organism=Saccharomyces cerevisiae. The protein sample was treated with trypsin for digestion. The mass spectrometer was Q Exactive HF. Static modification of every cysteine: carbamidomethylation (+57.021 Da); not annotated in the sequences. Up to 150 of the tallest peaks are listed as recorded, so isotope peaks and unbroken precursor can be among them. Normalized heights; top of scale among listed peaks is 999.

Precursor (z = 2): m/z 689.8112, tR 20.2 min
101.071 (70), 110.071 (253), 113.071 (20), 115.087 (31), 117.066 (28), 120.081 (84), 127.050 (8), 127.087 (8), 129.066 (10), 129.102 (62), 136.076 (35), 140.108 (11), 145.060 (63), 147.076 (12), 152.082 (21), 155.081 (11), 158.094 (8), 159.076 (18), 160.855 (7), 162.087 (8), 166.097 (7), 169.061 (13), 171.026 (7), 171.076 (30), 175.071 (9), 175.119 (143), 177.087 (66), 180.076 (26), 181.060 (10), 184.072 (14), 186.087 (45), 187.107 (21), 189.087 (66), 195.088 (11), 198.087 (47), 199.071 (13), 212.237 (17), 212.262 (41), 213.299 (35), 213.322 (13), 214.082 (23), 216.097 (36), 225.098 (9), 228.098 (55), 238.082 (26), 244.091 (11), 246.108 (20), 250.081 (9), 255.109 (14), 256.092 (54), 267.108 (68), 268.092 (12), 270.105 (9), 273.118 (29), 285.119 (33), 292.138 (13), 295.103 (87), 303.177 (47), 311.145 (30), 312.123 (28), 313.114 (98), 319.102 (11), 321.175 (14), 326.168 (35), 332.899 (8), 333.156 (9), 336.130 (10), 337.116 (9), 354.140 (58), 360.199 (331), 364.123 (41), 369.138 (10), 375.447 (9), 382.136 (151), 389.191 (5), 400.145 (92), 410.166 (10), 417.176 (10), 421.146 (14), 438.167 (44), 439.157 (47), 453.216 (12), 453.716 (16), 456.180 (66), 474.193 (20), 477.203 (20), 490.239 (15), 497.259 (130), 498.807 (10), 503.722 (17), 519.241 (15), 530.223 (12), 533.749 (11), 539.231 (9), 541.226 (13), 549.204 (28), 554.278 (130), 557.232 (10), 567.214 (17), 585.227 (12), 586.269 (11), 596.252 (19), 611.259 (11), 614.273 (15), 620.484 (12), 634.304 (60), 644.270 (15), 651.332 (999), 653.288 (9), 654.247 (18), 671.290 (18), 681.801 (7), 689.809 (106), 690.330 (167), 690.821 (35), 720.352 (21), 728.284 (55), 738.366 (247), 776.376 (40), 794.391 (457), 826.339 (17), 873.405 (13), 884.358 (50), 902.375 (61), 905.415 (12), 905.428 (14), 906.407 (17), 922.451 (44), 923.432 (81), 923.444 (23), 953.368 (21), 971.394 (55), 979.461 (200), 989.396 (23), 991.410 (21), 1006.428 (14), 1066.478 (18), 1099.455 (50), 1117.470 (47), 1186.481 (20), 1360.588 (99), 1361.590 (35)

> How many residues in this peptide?
14 amino acid residues.

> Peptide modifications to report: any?
Nope.

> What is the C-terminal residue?
The residue is arginine (R).

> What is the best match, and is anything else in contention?
HSSGSGQSPGHGQR (fairly confident, 90%)

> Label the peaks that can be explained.
imm(Q) (101.071) | imm(H) (110.071) | int SG-CO (117.066) | int SG-H2O (127.050) | int PG-CO (127.087) | int SG (145.060) | int SS-CO (147.076) | int PG (155.081) | y1-NH3+ (158.094) | int SS (175.071) | y1+ (175.119) | int GQ (186.087) | int GH (195.088) | int QS-H2O (198.087) | int QS (216.097) | b2+ (225.098) | int SGQ-H2O (255.109) | int SGQ (273.118) | int PGH (292.138) | y2+ (303.177) | y3+ (360.199) | b5-H2O+ (438.167) | y9-H2O++ (453.216) | y9-NH3++ (453.716) | b5+ (456.180) | y4+ (497.259) | b12-NH3++ (530.223) | y5+ (554.278) | y6-NH3+ (634.304) | y6+ (651.332) | prec++ (689.809) | y7-H2O+ (720.352) | y7+ (738.366) | y9-H2O+ (905.428) | y9-NH3+ (906.407) | y9+ (923.432)

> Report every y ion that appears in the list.
y1, y2, y3, y4, y5, y6, y7 and y9.